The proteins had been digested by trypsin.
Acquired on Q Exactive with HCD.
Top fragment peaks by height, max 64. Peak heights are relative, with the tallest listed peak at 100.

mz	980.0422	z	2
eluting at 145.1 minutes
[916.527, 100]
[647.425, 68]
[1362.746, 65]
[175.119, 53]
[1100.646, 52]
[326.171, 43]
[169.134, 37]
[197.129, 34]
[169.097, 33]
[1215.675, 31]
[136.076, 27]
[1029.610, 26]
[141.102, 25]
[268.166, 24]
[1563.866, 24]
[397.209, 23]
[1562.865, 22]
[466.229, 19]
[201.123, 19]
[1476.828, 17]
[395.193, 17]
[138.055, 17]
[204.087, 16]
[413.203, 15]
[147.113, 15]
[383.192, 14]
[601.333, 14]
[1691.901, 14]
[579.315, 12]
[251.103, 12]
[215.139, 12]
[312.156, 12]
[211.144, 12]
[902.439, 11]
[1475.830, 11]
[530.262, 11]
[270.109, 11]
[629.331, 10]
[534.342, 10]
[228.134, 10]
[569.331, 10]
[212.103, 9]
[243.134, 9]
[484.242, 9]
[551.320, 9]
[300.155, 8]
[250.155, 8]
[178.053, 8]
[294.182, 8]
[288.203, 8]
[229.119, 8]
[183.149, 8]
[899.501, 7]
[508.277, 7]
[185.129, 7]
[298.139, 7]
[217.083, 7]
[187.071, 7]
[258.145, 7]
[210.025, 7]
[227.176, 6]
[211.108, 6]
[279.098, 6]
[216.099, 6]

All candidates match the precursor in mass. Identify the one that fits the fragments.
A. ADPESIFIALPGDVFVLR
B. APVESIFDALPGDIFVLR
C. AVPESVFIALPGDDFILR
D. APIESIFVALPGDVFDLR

B
Matched b and y ion counts: 4 for A, 16 for B, 8 for C and 4 for D.

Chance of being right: 90%
Marked peaks: {"y8": 916.53, "y5": 647.43, "y12": 1362.75, "y1": 175.12, "y10": 1100.65, "int. PVE": 326.17, "int. PV-28": 169.13, "int. PV": 197.13, "b2": 169.10, "y11": 1215.68, "y9": 1029.61, "a2": 141.10, "b3": 268.17, "y14 iso1": 1563.87, "b4": 397.21, "y14": 1562.87, "b5-18": 466.23, "int. SI": 201.12, "y13 iso1": 1476.83, "int. PVES": 413.20, "int. LPGD": 383.19, "y15": 1691.90, "b6-18": 579.32, "int. LP": 211.14, "y13": 1475.83, "int. PGDIF": 530.26, "int. PGD": 270.11, "int. PGDIFV": 629.33, "y4": 534.34, "b5": 484.24, "int. DAL": 300.16, "b3-18": 250.16, "y2": 288.20, "int. VE": 229.12, "int. LP-28": 183.15, "y8-17": 899.50, "int. AL": 185.13, "int. ES": 217.08, "int. DA": 187.07, "int. VE-18": 211.11}